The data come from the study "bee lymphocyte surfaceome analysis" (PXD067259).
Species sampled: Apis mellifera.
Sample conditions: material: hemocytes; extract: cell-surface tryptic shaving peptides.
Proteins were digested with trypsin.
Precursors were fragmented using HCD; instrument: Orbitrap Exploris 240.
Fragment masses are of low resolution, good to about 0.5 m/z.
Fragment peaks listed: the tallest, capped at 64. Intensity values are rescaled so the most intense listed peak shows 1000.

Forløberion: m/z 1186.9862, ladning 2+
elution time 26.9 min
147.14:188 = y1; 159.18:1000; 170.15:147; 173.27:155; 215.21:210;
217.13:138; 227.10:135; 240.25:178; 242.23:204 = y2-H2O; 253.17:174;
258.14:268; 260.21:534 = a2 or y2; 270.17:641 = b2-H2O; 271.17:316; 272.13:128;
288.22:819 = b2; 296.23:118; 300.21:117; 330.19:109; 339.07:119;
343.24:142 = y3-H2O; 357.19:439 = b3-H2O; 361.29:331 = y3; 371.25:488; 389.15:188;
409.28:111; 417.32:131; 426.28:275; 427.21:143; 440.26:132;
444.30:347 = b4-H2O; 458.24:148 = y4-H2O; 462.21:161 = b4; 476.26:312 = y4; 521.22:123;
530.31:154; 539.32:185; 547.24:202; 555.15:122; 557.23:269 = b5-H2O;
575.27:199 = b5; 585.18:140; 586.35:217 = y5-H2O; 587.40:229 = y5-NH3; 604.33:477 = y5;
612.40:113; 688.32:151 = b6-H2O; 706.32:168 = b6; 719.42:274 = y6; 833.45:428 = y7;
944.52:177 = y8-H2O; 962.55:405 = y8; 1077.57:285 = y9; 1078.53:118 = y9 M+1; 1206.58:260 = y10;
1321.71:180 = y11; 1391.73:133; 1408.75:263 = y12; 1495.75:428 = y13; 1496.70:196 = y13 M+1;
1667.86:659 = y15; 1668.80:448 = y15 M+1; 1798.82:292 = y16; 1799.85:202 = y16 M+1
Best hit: WTSSLMGDSSDEDENDQDTLK
Probability: 99%
Next best: -
Modifications: none
Molecular formula: C95H145N25O44S
Mass error: -0.8 ppm
Backbone bonds with an ion: 16 of 20
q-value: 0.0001
From protein: Cleft lip and palate transmembrane protein 1 homolog (LOC727027, A0A7M7G0C7)
Location: 354-374
Neutral mass: 2371.958 Da